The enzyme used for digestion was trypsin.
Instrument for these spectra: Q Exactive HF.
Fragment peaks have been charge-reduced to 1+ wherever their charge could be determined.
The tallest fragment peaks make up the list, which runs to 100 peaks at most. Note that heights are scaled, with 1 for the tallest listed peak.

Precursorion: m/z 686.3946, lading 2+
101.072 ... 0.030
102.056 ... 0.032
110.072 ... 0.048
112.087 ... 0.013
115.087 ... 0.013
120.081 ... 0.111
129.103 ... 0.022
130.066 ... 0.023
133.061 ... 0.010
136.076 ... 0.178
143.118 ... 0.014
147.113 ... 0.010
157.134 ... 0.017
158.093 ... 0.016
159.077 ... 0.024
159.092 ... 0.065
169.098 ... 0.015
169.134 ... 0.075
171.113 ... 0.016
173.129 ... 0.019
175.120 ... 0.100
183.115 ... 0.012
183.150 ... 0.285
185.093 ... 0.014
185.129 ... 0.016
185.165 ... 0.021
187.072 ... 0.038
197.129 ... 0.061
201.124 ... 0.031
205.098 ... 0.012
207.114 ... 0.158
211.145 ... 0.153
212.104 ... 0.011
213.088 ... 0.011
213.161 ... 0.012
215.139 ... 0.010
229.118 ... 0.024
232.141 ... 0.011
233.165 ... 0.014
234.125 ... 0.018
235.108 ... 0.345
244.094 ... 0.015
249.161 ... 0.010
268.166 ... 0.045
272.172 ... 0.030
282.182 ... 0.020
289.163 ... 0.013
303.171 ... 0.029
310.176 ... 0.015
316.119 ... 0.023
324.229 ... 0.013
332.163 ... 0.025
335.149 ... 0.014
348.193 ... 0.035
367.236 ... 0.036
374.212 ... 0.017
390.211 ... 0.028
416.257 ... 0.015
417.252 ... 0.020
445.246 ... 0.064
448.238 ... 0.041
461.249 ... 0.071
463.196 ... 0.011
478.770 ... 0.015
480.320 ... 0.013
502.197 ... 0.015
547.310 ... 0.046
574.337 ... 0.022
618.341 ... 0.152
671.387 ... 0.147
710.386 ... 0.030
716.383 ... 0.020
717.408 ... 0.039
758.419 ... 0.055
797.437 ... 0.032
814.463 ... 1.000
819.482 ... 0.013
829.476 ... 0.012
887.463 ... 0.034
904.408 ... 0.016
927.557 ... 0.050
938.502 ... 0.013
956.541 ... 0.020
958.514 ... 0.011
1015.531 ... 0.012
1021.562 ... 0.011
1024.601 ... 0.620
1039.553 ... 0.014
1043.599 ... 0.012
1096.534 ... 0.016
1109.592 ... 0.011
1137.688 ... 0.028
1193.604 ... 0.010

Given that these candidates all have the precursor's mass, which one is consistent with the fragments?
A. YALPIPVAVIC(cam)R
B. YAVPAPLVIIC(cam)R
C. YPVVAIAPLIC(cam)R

Candidate A. Ion matches (b and y): 13 for A, 5 for B and 3 for C.

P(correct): 99%
Identified fragments: 112.087 = immonium R-NH3 | 136.076 = immonium Y | 143.118 = int(VA-CO) | 157.134 = int(AL-CO) | 158.093 = y1-NH3 | 169.134 = int(PV-CO) | 171.113 = int(VA) | 175.120 = y1 | 183.150 = int(LP-CO) | 185.129 = int(AL) | 185.165 = int(VI-CO) | 197.129 = int(PV) | 207.114 = a2 | 211.145 = int(LP) | 213.161 = int(VI) | 235.108 = b2 | 268.166 = int(PVA) | 282.182 = int(ALP) | 324.229 = int(LPI) | 335.149 = y2 | 348.193 = b3 | 367.236 = int(PVAV) | 417.252 = a4 | 445.246 = b4 | 448.238 = y3 | 480.320 = int(PVAVI) | 547.310 = y4 | 618.341 = y5 | 717.408 = y6 | 797.437 = y7-NH3 | 814.463 = y7 | 927.557 = y8 | 1024.601 = y9 | 1137.688 = y10